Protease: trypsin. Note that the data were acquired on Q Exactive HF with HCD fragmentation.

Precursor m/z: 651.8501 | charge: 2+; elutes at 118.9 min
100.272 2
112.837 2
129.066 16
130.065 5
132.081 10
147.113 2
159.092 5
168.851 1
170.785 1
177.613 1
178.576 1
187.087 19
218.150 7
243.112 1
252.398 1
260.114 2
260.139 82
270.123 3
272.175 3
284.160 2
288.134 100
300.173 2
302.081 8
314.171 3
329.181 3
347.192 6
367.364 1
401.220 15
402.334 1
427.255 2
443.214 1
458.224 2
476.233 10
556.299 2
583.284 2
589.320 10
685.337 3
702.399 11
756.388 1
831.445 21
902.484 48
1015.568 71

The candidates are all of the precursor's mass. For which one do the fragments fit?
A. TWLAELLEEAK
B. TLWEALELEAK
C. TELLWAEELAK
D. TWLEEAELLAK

A fits best. The b and y ion matches total 11 for A, 7 for B, 3 for C and 6 for D.

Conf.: 99%
Ions assigned: b2 288.13 | a2 260.14 | y9 1015.57 | y8 902.48 | y7 831.45 | b3 401.22 | y6 702.40 | y5 589.32 | y4 476.23 | y2 218.15 | y3 347.19 | imm(W) 159.09 | internal WL-28 272.18 | y3-18 329.18 | internal LAE 314.17 | b2-18 270.12 | internal LAEL 427.26 | b5-18 583.28 | y4-18 458.22 | internal WL 300.17 | y1 147.11 | internal LEEA 443.21